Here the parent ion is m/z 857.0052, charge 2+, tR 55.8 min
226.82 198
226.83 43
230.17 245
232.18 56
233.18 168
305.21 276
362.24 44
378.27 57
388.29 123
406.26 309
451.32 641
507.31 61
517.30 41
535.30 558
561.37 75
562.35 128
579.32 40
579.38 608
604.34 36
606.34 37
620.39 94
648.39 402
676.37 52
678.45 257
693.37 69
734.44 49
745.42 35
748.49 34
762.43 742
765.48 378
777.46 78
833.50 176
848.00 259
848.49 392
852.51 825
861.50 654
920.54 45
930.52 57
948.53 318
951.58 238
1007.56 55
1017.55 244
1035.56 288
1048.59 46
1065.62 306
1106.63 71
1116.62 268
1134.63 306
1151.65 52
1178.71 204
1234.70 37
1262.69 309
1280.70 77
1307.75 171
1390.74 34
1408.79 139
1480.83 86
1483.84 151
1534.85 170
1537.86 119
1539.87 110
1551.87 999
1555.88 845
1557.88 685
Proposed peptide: [+304.2071]-TELNVSSVQK[+304.2071]
Reliability: firm, 99%
Alternative assignments: none in contention
Mods: a TMTpro tag on the N-terminus and a TMTpro tag on K10
Calculated mass: 1711.9965 Da
From protein: DNA topoisomerase (ATP-hydrolyzing) (top6A, Q6MJB7)
Species: Bdellovibrio bacteriovorus
Precursor neutral mass: 1711.996 Da
Order not fixed by the main ion series: none
Fragment ions: 305.21 tag ion; 378.27 a1+; 406.26 b1+; 451.32 y1+; 507.31 a2+; 517.30 b2-H2O+; 535.30 b2+; 561.37 y2-H2O+; 562.35 y2-NH3+; 579.38 y2+; 620.39 a3+; 648.39 b3+; 678.45 y3+; 734.44 a4+; 762.43 b4+; 765.48 y4+; 833.50 a5+; 848.00 prec-H2O++; 848.49 prec-NH3++; 852.51 y5+; 861.50 b5+; 920.54 a6+; 930.52 b6-H2O+; 948.53 b6+; 951.58 y6+; 1007.56 a7+; 1017.55 b7-H2O+; 1035.56 b7+; 1048.59 y7-NH3+; 1065.62 y7+; 1106.63 a8+; 1116.62 b8-H2O+; 1134.63 b8+; 1178.71 y8+; 1234.70 a9+; 1262.69 b9+; 1307.75 y9+

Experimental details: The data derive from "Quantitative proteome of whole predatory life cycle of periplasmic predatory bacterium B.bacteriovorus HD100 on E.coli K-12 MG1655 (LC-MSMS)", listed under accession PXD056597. The sample derives from Bdellovibrio bacteriovorus HD100. Conditions of this sample: strain: HD100 and K-12 MG1655; material: cell pellet; genotype: wild type; medium: Ca/HEPES buffer. The digestion used trypsin. Instrument for these spectra: Orbitrap Fusion Lumos.